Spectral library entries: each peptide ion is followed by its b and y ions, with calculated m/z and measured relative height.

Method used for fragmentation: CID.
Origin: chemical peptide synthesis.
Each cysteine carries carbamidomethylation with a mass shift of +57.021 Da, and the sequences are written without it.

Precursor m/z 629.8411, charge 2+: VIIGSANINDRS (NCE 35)
1046.5225 19 <y10>
997.5313 2 <b10>
933.4385 31 <y9>
882.5043 1 <b9>
876.4170 12 <y8>
789.3849 10 <y7>
768.4614 7 <b8>
718.3478 16 <y6>
655.3774 3 <b7>
604.3049 8 <y5>
580.3069 5 <y11^2>
577.3198 23 <b11^2>
541.3344 13 <b6>
523.7649 100 <y10^2>
491.2209 19 <y4>
470.2973 3 <b5>
467.2229 2 <y9^2>
438.7121 1 <y8^2>
383.2653 2 <b4>
377.1779 2 <y3>
326.2438 4 <b3>
262.1510 2 <y2>
213.1598 8 <b2>

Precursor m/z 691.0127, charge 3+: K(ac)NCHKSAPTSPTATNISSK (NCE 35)
1361.6907 2 <y14>
1203.6216 12 <y12>
1153.5419 5 <b10>
1106.5688 5 <y11>
1066.5099 4 <b9>
1005.5211 16 <y10>
965.4622 1 <b8>
962.9627 2 <b18^2>
950.9627 8 <y18^2>
919.4467 31 <b17^2>
918.4891 51 <y9>
893.9412 2 <y17^2>
875.9307 4 <b16^2>
868.4094 48 <b7>
821.4363 12 <y8>
819.3887 3 <b15^2>
813.9259 6 <y16^2>
797.3723 3 <b6>
762.3672 4 <b14^2>
745.3965 3 <y15^2>
720.3887 12 <y7>
711.8433 1 <b13^2>
710.3403 3 <b5>
681.3490 100 <y14^2>
676.3248 14 <b12^2>
649.3515 8 <y6>
637.8329 13 <y13^2>
602.3144 48 <y12^2>
582.2453 8 <b4>
577.2746 31 <b10^2>
548.3038 6 <y5>
533.7585 21 <b9^2>
503.2642 16 <y10^2>
483.2347 9 <b8^2>
459.7482 20 <y9^2>
445.1864 7 <b3>
434.7083 6 <b7^2>
434.2609 12 <y4>
399.1898 2 <b6^2>
360.6980 1 <y7^2>
355.6738 2 <b5^2>
325.1794 2 <y6^2>
321.1768 2 <y3>
285.1557 2 <b2>
217.6341 2 <y4^2>

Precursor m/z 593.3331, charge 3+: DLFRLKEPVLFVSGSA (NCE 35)
902.5094 4 <b7>
844.9722 100 <b15^2>
831.9825 1 <y15^2>
801.4561 27 <b14^2>
779.4298 2 <y8>
775.4405 14 <y14^2>
773.4669 47 <b6>
729.4294 76 <b12^2>
701.9062 3 <y13^2>
680.3614 17 <y7>
645.3719 3 <b5>
606.3610 10 <b10^2>
567.2773 15 <y6>
532.2878 5 <b4>
500.2847 2 <b8^2>
451.7584 10 <b7^2>
420.2089 6 <y5>
387.2371 2 <b6^2>
376.1867 1 <b3>
321.1405 5 <y4>
234.1084 2 <y3>
229.1183 3 <b2>
177.0870 1 <y2>

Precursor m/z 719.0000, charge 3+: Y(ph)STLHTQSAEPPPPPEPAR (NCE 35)
1295.5304 1 <b11>
1198.4777 37 <b10>
1069.4351 2 <b9>
957.5153 6 <y9>
911.3658 1 <b7>
860.4625 6 <y8>
763.4097 6 <y7>
745.3216 1 <b13^2>
696.7952 2 <b12^2>
666.3569 3 <y6>
648.2688 12 <b11^2>
599.7424 8 <b10^2>
569.3042 2 <y5>
543.7825 2 <y10^2>
535.2211 1 <b9^2>
479.2613 100 <y9^2>
430.7349 10 <y8^2>
382.2085 12 <y7^2>
333.6821 2 <y6^2>

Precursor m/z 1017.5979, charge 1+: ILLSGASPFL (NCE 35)
904.5139 6 <y9>
886.5033 80 <b9>
791.4298 64 <y8>
739.4349 9 <b8>
678.3457 55 <y7>
642.3821 100 <b7>
591.3137 9 <y6>
555.3501 16 <b6>
534.2922 3 <y5>
484.3130 10 <b5>
463.2551 57 <y4>
427.2915 3 <b4>
376.2231 46 <y3>
340.2595 3 <b3>

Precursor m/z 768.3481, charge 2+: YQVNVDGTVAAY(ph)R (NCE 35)
1361.5773 4 <b12>
1244.5671 51 <y11>
1145.4987 57 <y10>
1118.5476 9 <b11>
1047.5105 10 <b10>
1031.4558 31 <y9>
976.4734 13 <b9>
932.3873 100 <y8>
877.4050 8 <b8>
817.3604 45 <y7>
776.3574 1 <b7>
760.3389 15 <y6>
719.3359 45 <b6>
686.8165 7 <y12^2>
659.2913 20 <y5>
622.7872 14 <y11^2>
604.3090 37 <b5>
573.2530 3 <y10^2>
560.2228 48 <y4>
516.2315 2 <y9^2>
505.2405 19 <b4>
489.1857 26 <y3>
466.6973 4 <y8^2>
418.1486 16 <y2>
409.1838 3 <y7^2>
391.1976 17 <b3>
292.1292 31 <b2>

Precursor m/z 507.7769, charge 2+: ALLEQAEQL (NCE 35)
883.4520 100 <b8>
830.4254 8 <y7>
755.3934 71 <b7>
717.3414 23 <y6>
626.3508 38 <b6>
588.2988 35 <y5>
555.3137 54 <b5>
460.2402 44 <y4>
427.2551 63 <b4>
389.2031 21 <y3>
298.2125 15 <b3>
260.1605 38 <y2>
185.1284 15 <b2>

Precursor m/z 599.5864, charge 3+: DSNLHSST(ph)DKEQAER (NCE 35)
811.8201 1 <b14^2>
797.8465 2 <y13^2>
741.3162 2 <b7>
740.8250 1 <y12^2>
684.2830 7 <y11^2>
654.2842 1 <b6>
632.2998 5 <y5>
615.7535 2 <y10^2>
583.2297 1 <b10^2>
572.2375 1 <y9^2>
567.2521 100 <b5>
528.7215 7 <y8^2>
503.2572 4 <y4>
438.2145 5 <y7^2>
430.1932 1 <b4>
380.7010 4 <y6^2>
375.1987 1 <y3>
317.1092 2 <b3>

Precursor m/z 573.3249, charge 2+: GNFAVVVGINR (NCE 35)
974.5782 4 <y9>
971.5309 4 <b10>
857.4880 20 <b9>
827.5098 19 <y8>
756.4727 38 <y7>
744.4039 16 <b8>
687.3824 47 <b7>
657.4042 81 <y6>
588.3140 19 <b6>
558.3358 60 <y5>
544.8142 8 <y10^2>
489.2456 41 <b5>
487.7927 14 <y9^2>
459.2674 100 <y4>
414.2585 2 <y8^2>
402.2459 28 <y3>
390.1772 15 <b4>
378.7400 1 <y7^2>
329.2057 1 <y6^2>
319.1401 9 <b3>
289.1619 18 <y2>
175.1190 3 <y1>

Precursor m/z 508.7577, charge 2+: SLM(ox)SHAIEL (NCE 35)
885.4135 48 <b8>
816.3920 12 <y7>
756.3709 97 <b7>
669.3566 6 <y6>
643.2868 5 <b6>
572.2497 3 <b5>
465.2417 4 <y8^2>
445.2657 2 <y4>
443.2104 100 <b8^2>
435.1908 8 <b4>
408.6996 3 <y7^2>
378.6891 6 <b7^2>
374.2286 1 <y3>
261.1445 21 <y2>
201.1234 5 <b2>

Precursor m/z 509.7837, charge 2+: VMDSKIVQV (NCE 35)
919.4918 5 <y8>
901.4811 19 <b8>
788.4512 100 <y7>
773.4226 43 <b7>
674.3542 13 <b6>
673.4243 10 <y6>
586.3923 3 <y5>
561.2701 9 <b5>
460.2495 11 <y8^2>
458.2973 5 <y4>
451.2442 100 <b8^2>
433.1751 5 <b4>
394.7292 2 <y7^2>
387.2149 2 <b7^2>
346.1431 7 <b3>
345.2133 6 <y3>
246.1448 15 <y2>
231.1162 27 <b2>

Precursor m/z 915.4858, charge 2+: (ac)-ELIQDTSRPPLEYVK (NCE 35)
1683.8589 20 <b14>
1584.7904 15 <b13>
1545.8271 2 <y13>
1432.7430 16 <y12>
1421.7271 31 <b12>
1304.6844 16 <y11>
1292.6844 10 <b11>
1189.6576 17 <y10>
1088.6099 11 <y9>
1082.5476 2 <b9>
1001.5778 7 <y8>
985.4949 100 <b8>
845.4767 70 <y7>
842.4330 2 <b14^2>
829.9592 45 <y14^2>
792.8989 3 <b13^2>
773.4172 13 <y13^2>
748.4240 4 <y6>
742.3618 3 <b6>
716.8752 14 <y12^2>
711.3672 1 <b12^2>
652.8459 3 <y11^2>
651.3712 2 <y5>
641.3141 2 <b5>
595.3324 20 <y10^2>
538.2871 4 <y4>
526.2872 1 <b4>
409.2445 11 <y3>
398.2286 8 <b3>
285.1445 8 <b2>

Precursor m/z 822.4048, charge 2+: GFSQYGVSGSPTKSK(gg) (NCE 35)
1439.7125 1 <y13>
1383.6539 12 <b14>
1352.6804 1 <y12>
1296.6219 15 <b13>
1224.6219 25 <y11>
1168.5270 4 <b12>
1061.5586 56 <y10>
1004.5371 14 <y9>
970.4265 16 <b10>
905.4687 100 <y8>
883.3945 3 <b9>
793.8941 10 <y14^2>
761.4152 20 <y6>
739.3409 16 <b7>
720.3599 21 <y13^2>
692.3306 2 <b14^2>
676.8439 7 <y12^2>
674.3832 78 <y5>
640.2725 3 <b6>
612.8146 3 <y11^2>
583.2511 9 <b5>
577.3304 4 <y4>
476.2827 10 <y3>
453.2380 2 <y8^2>
420.1878 3 <b4>
348.1878 20 <y2>
292.1292 3 <b3>
261.1557 5 <y1>

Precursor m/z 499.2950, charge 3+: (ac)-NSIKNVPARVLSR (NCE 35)
670.4120 34 <y12^2>
661.3830 10 <b12^2>
626.8961 28 <y11^2>
617.8669 2 <b11^2>
599.3148 2 <b5>
570.3540 100 <y10^2>
511.7907 3 <b9^2>
506.3065 33 <y9^2>
485.2718 3 <b4>
474.3035 5 <y4>
449.2851 12 <y8^2>
399.7509 17 <y7^2>
375.2350 4 <y3>
357.1768 2 <b3>
244.0928 9 <b2>
175.1190 1 <y1>